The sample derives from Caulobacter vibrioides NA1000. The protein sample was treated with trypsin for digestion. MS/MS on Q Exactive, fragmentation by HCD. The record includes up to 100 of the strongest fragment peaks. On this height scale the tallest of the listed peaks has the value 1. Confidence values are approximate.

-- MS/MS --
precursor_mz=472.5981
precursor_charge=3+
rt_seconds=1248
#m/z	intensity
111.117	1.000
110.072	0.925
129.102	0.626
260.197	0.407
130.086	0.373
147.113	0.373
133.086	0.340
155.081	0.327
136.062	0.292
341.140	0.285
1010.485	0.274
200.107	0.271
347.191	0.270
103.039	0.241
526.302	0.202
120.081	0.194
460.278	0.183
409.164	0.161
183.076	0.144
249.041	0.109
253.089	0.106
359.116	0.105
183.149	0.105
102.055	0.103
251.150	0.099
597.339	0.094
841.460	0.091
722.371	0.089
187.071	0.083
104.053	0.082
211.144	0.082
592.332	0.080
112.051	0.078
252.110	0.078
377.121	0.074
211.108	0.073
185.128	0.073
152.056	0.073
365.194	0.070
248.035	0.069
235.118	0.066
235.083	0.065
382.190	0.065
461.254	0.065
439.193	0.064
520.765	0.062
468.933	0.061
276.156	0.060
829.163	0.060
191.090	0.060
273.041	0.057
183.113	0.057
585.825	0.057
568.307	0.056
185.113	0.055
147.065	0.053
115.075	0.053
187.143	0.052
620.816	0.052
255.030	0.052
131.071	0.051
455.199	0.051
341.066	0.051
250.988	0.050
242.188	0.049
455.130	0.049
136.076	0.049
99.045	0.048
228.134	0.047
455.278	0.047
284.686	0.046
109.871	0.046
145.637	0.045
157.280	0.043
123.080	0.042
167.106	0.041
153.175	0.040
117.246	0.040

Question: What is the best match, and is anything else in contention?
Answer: LNHPLLMHIAEK (0.99)

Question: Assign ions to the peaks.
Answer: 147.113 y1 | 276.156 y2 | 347.191 y3 | 460.278 y4 | 597.339 y5 | 841.460 y7 | 526.302 y9^2 | 228.134 b2 | 365.194 b3 | 129.102 y1-18 | 130.086 y1-17 | 585.825 y10-18^2 | 211.108 b2-17 | 382.190 int. LMH | 592.332 int. PLLMH | 102.055 imm. E | 104.053 imm. M | 110.072 imm. H

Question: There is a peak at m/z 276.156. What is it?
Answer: m/z 276.156 = y2; the last 2 residues (EK), charge 1+.

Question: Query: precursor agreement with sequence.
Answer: We calculate m/z 472.5991, so the error is -2.1 ppm.